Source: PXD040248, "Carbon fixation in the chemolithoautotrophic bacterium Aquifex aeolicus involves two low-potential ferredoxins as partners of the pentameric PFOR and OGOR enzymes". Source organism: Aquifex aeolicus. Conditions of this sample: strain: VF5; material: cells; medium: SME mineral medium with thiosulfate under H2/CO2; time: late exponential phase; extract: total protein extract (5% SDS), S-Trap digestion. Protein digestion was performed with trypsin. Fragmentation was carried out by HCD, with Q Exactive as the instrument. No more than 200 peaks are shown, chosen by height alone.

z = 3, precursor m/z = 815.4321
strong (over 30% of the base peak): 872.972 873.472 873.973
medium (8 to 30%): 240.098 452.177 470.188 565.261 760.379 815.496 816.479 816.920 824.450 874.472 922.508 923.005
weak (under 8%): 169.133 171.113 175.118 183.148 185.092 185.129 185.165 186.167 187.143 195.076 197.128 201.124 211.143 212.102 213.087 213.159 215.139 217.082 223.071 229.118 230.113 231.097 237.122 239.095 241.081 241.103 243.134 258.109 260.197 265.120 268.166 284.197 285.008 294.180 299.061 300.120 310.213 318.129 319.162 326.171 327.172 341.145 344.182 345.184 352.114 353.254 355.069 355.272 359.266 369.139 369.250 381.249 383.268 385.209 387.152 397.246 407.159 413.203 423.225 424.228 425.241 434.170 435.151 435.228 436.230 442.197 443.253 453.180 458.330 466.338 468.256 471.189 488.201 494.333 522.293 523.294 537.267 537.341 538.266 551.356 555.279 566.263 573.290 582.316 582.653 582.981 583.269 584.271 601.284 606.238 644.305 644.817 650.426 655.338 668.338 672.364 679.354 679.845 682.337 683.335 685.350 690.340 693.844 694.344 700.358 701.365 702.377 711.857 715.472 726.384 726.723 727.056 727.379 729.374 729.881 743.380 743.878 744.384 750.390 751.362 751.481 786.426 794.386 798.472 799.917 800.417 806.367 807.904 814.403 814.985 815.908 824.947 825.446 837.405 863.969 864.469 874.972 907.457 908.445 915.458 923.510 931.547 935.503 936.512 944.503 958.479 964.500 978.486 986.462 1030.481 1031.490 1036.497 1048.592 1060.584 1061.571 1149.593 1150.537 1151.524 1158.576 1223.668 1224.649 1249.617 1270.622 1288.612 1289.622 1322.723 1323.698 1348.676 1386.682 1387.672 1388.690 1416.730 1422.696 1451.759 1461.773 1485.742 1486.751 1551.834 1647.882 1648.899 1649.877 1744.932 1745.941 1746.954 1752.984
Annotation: 260.197 = y(2) +IK; 359.266 = y(3) +V; 458.330 = y(4) +V; 715.472 = y(6) +KE; 931.547 = y(8) +TD; 1060.584 = y(9) +E; 1322.723 = y(11) +VY; 1451.759 = y(12) +E; 726.384 = y(12)^2; 1647.882 = y(14) +PV; 824.450 = y(14)^2; 1744.932 = y(15) +P; 872.972 = y(15)^2; 922.508 = y(16)^2 +V; 258.109 = b(2) +EQ; 387.152 = b(3) +E; 488.201 = b(4) +T; 601.284 = b(5) +L; 700.358 = b(6) +V; 1149.593 = b(20)^2; 863.969 = y(15)-H2O^2; 240.098 = b(2)-H2O; 241.081 = b(2)-NH3; 369.139 = b(3)-H2O; 470.188 = b(4)-H2O; 583.269 = b(5)-H2O; 682.337 = b(6)-H2O; 230.113 = a(2); 573.290 = a(5); 169.133 = internal VP-CO; 185.165 = internal LV-CO; 187.143 = internal TL-CO; 197.128 = internal VP; 201.124 = internal VE-CO; 213.087 = internal ET-H2O; 213.159 = internal LV; 215.139 = internal TL; 217.082 = internal TD; 229.118 = internal VE; 231.097 = internal ET; 294.180 = internal VPP; 310.213 = internal LVP; 326.171 = internal PVE; 344.182 = internal ETL; 423.225 = internal PPVE; 425.241 = internal PVEV; 443.253 = internal ETLV; 522.293 = internal PPVEV; 186.167 = internal LV-CO isotope; 241.103 = b(2)-H2O isotope; 327.172 = internal PVE isotope; 345.184 = internal ETL isotope; 424.228 = internal PPVE isotope; 471.189 = b(4)-H2O isotope; 523.294 = internal PPVEV isotope; 584.271 = b(5)-H2O isotope; 683.335 = b(6)-H2O isotope; 824.947 = y(14)^2 isotope; 825.446 = y(14)^2 2nd isotope; 864.469 = y(15)-H2O^2 isotope; 873.472 = y(15)^2 isotope; 873.973 = y(15)^2 2nd isotope; 874.472 = y(15)^2 3rd isotope; 923.005 = y(16)^2 isotope; 923.510 = y(16)^2 2nd isotope; 1648.899 = y(14) isotope; 1745.941 = y(15) isotope; 1746.954 = y(15) 2nd isotope
Putative peptide: EQETLVPPVEVYETDKEVVIK
Reliability: 99%
Could also be: nothing close
Modifications: none | Calculated monoisotopic mass: 2443.2734 Da | Matched intensity: 59% | Bond coverage: 15 of 20 | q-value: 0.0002 | Source protein: Small heat shock protein (Class I) (hspC, O67316) | Protein positions: 35-55 | Organism: Aquifex aeolicus | Precursor neutral mass: 2443.274 Da